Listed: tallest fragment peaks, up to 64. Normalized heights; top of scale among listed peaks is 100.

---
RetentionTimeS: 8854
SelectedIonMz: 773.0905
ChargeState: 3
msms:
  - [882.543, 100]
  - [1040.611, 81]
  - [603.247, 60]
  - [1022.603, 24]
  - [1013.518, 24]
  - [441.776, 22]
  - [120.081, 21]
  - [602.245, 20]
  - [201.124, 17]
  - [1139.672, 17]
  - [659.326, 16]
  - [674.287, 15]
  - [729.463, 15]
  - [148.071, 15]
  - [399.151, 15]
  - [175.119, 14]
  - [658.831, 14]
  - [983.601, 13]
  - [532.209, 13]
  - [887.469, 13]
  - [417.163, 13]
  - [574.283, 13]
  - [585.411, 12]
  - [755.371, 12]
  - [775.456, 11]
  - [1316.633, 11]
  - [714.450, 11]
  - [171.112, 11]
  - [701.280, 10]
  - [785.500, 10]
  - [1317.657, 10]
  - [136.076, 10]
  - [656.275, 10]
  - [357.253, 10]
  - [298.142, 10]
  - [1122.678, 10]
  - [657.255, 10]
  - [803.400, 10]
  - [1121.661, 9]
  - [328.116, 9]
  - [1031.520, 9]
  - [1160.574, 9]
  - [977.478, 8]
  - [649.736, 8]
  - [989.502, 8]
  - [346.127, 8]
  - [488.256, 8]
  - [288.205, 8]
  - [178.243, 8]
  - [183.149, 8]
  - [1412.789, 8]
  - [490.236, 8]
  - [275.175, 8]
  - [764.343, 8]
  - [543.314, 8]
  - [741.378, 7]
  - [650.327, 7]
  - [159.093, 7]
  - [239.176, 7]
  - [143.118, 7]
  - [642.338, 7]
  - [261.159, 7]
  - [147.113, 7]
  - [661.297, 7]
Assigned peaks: 120.08 imm F, 143.12 a2, 171.11 b2, 175.12 y1, 288.21 y2, 298.14 int. PAE, 441.78 y8^2, 488.26 b5, 585.41 y5, 642.34 b7-H2O, 714.45 y6, 785.50 y7, 882.54 y8, 887.47 b10, 983.60 y9, 1013.52 b12-H2O, 1022.60 y10-H2O, 1031.52 b12, 1040.61 y10, 1121.66 y11-H2O, 1139.67 y11, 1160.57 b13-H2O, 1412.79 y14-H2O
Peptide: AVLGM[Oxidation]TAGGIGSFVGTPAEIALIR
Chance of being right: 99%
Modified residues: oxidation on M5; Formula: C103H173N27O31S; Intensity explained: 48%; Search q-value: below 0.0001; Source protein: Mitochondrial 2-oxoglutarate/malate carrier protein (misc-1, P90992); Taxon: Caenorhabditis elegans; Observed mass: 2316.250 Da; Order not shown by the fragments: A1-V2, L3-M5, T6-I10, G11-S12, I20-L22

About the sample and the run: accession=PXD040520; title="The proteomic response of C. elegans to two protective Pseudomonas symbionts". Derived from Caenorhabditis elegans. Proteolytic enzyme: trypsin. MS/MS on Orbitrap Fusion Lumos, fragmentation by HCD.